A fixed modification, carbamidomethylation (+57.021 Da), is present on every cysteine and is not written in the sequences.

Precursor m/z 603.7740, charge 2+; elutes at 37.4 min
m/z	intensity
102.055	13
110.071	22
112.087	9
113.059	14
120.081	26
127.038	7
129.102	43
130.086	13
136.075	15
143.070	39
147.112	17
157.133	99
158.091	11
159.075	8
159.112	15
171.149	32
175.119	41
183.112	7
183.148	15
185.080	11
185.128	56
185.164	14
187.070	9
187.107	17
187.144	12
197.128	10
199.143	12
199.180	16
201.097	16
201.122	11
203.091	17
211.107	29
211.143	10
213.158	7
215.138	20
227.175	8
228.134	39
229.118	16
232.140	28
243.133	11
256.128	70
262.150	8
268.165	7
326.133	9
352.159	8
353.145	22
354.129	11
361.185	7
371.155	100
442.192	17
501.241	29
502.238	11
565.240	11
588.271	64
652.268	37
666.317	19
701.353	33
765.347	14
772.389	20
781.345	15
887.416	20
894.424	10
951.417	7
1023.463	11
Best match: (+27.99)-NIDALSGM(+15.99)EGR
How sure: 0.80
Other contenders: none close
Fragment assignments: 175.119 = y1, 232.140 = y2, 361.185 = y3, 565.240 = y5, 652.268 = y6, 765.347 = y7, 951.417 = y9, 256.128 = b2, 371.155 = b3, 442.192 = b4, 158.091 = y1-NH3, 501.241 = y5-CH4SO, 588.271 = y6-CH4SO, 701.353 = y7-CH4SO, 772.389 = y8-CH4SO, 887.416 = y9-CH4SO, 353.145 = b3-H2O, 354.129 = b3-NH3, 228.134 = a2, 102.055 = immonium E, 112.087 = immonium R-NH3

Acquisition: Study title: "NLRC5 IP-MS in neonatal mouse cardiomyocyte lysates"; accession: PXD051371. The sample was prepared from Mus musculus. Lysates immunoprecipitated with anti-NLRC5 or rabbit IgG on protein A/G magnetic beads, SDS-PAGE, digestion; nanoLC C18 60 min gradient on Easy nLC 1200, data-dependent acquisition on Q Exactive HF. Cleavage enzyme: trypsin. The instrument was Q Exactive HF, and the fragmentation method was HCD.